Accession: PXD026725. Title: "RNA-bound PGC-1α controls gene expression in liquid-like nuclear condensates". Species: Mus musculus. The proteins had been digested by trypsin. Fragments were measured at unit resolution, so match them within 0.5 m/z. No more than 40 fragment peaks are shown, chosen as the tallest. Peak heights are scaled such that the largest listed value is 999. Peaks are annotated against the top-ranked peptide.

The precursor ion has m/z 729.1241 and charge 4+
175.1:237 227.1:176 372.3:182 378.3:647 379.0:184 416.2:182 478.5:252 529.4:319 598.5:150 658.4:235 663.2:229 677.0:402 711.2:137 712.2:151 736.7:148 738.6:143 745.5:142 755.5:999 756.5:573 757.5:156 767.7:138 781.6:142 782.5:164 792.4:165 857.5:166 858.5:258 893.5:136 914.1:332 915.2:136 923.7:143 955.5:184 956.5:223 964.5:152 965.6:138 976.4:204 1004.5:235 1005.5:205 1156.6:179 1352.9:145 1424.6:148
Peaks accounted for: y1 at 175.1, y3 at 416.2, y4 at 529.4, y5 at 658.4, y6 at 755.5, y6²⁺ at 378.3, y9 at 1156.6, y11 at 1352.9, y11²⁺ at 677.0, y12²⁺ at 745.5, b5 at 663.2, b6 at 792.4, b7 at 893.5, b8 at 964.5, b12 at 1424.6, b13²⁺ at 781.6, b23³⁺ or b16-H2O²⁺ at 914.1, y6+i at 756.5
Best candidate: VYREDETATEETHPVSWKPEIIKR
Est. probability: 99%
Modifications: none
Molecular formula: C129H201N35O42
Bonds covered: 12 of 23
From protein: Pleiotropic regulator 1 (Plrg1, Q922V4)
Position in protein: 487-510
Species: Mus musculus